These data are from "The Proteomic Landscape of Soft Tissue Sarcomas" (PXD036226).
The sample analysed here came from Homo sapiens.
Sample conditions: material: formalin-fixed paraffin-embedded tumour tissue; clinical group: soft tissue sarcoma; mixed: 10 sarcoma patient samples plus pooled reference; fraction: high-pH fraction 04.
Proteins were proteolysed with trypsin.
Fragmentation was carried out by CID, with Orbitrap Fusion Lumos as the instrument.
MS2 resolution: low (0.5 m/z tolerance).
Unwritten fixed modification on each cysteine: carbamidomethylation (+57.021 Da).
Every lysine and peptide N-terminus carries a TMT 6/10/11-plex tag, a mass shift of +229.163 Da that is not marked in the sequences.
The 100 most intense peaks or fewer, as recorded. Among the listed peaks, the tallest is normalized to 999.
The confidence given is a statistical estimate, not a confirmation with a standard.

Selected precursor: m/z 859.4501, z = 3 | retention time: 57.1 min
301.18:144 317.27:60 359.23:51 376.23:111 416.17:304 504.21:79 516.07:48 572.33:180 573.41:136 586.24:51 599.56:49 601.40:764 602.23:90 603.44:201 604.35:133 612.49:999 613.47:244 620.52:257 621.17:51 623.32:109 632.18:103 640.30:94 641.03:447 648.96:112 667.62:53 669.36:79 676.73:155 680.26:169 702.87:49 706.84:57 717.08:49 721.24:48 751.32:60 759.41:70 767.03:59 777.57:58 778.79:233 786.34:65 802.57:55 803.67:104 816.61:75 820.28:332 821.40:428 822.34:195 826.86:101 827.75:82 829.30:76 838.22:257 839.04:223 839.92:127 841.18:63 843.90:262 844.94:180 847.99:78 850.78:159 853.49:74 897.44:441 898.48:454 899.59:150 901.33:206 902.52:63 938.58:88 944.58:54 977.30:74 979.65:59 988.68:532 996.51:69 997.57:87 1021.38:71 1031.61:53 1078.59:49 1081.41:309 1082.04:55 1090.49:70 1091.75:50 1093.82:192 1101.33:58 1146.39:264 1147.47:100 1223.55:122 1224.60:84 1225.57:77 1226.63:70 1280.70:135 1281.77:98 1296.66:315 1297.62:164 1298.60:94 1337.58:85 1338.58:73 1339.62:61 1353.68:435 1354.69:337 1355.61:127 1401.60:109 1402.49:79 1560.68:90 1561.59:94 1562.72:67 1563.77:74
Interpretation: GEP(ox)GPP(ox)GPAGFAGPPGADGQPGAK
Certainty: 65%
Lower-ranked matches: anything else - 35%
Observed mass: 2575.328 Da
Peak identities: 376.23: y1, 504.21: y3, 601.40: y4, 301.18: y4++, 786.34: y6, 1223.55: y11, 612.49: y11++, 1280.70: y12, 641.03: y12++, 778.79: y15++, 1081.41: y22++, 416.17: b2, 586.24: b4, 1021.38: b9, 1078.59: b10, 1296.66: b12, 648.96: b12++, 1353.68: b13, 988.68: b20++, 359.23: y1-NH3, 938.58: y19-H2O++, 979.65: b20-H2O++, 602.23: y4 iso1, 1224.60: y11 iso1, 1281.77: y12 iso1, 1297.62: b12 iso1, 1354.69: b13 iso1